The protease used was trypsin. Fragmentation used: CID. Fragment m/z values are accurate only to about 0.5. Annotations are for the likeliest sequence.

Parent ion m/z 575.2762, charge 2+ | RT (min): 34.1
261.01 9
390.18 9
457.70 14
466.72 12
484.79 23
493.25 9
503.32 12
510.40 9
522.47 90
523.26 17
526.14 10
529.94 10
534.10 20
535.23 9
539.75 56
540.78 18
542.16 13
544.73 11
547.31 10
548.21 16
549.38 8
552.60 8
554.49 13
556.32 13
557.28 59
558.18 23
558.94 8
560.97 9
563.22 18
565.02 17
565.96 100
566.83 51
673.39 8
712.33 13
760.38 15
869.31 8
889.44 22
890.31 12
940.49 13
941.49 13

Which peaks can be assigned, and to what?
565.96  parent-H2O++
889.44  y(8)+
534.10  b(5)+
760.38  y(7)+ or b(7)+
503.32  y(4)+
890.31  y(8)+ M+1
390.18  y(3)+ or b(3)+
261.01  b(2)+
535.23  b(5)+ M+1
673.39  y(6)+

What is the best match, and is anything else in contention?
MEESGILNEK - secure, 99%